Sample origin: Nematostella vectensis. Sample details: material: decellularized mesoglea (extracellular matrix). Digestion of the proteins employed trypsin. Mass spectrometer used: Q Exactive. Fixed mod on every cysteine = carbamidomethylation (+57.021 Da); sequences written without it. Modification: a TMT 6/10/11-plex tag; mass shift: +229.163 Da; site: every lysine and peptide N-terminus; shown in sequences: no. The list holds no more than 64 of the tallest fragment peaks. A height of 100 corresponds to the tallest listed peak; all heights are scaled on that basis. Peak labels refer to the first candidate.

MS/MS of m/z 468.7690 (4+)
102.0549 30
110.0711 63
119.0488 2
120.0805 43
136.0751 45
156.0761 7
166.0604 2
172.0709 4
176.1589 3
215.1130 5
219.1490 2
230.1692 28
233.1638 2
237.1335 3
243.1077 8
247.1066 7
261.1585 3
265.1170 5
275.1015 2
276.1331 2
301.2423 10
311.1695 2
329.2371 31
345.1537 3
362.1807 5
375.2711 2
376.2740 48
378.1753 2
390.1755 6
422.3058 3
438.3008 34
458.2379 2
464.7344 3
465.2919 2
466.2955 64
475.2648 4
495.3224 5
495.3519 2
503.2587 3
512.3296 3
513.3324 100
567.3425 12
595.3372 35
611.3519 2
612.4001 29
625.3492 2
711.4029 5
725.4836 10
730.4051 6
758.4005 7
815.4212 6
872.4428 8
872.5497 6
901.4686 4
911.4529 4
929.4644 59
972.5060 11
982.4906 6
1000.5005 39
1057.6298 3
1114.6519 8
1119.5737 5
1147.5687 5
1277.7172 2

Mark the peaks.
376.2740 y1 +K, 513.3324 y2 +H, 612.4001 y3 +V, 725.4836 y4 +L, 872.5497 y5 +F, 1057.6298 y8 +GGA, 1114.6519 y9 +G, 1277.7172 y10 +Y, 329.2371 b1 +V, 466.2955 b2 +H, 595.3372 b3 +E, 758.4005 b4 +Y, 815.4212 b5 +G, 872.4428 b6 +G, 929.4644 b7 +G, 1000.5005 b8 +A, 1147.5687 b9 +F, 495.3224 y2-H2O, 911.4529 b7-H2O, 982.4906 b8-H2O, 301.2423 a1, 438.3008 a2, 567.3425 a3, 730.4051 a4, 901.4686 a7, 972.5060 a8, 1119.5737 a9, 172.0709 internal GGG, 233.1638 internal FL-CO, 237.1335 internal VH, 243.1077 internal GGGA, 261.1585 internal FL, 276.1331 internal GAF, 102.0549 E immonium, 110.0711 H immonium, 120.0805 F immonium, 136.0751 Y immonium, 230.1692 intact tag

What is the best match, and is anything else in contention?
{"VHEYGGGAFLVHK": "confident"}

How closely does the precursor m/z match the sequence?
Calc. m/z 468.7688, error +0.5 ppm.

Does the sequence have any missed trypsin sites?
No.

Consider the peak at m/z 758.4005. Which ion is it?
At m/z 758.4005: b4, corresponding to the first 4 residues (VHEY), charge 1+.

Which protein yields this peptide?
Peptidase S9 prolyl oligopeptidase catalytic domain-containing protein (NEMVEDRAFT_v1g163628, A7RWV1), residues 82 to 94.